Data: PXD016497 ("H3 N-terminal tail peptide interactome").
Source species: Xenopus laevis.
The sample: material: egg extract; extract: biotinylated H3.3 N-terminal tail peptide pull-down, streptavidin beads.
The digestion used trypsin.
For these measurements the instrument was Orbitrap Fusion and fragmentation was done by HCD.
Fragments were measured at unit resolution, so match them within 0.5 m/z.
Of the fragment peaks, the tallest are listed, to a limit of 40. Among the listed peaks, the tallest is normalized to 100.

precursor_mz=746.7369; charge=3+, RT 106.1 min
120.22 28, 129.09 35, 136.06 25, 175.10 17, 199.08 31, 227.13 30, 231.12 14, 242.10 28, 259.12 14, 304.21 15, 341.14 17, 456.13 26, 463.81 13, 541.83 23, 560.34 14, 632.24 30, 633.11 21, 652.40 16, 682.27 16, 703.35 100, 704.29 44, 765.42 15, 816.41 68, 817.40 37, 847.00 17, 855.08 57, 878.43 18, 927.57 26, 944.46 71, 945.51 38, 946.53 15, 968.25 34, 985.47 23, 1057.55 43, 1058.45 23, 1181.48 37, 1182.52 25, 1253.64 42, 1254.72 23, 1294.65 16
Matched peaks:
129.09 → a2
175.10 → y1
304.21 → b3
541.83 → b10^2
632.24 → y5
703.35 → y6
704.29 → y6 M+1
816.41 → y7
817.40 → y7 M+1
855.08 → y15^2
944.46 → y8
945.51 → y8 M+1
968.25 → y17^2
985.47 → b9
1057.55 → y9
1058.45 → y9 M+1
1181.48 → b11
1182.52 → b11 M+1
1253.64 → y11
1254.72 → y11 M+1
1294.65 → b12
Putative peptide: GVFPEPDKDPVIQIANMVLR
Confidence in the match: 0.99
Mods: none
Formula: C101H164N26O29S
Calculated mass: 2237.1878 Da
Precursor mass error: +0.5 ppm
Explained intensity: 68%
Bonds covered: 10 of 19
Neutral mass: 2237.189 Da
Order taken from the database: G1-F3, P4-E5, P6-D9, N16-L19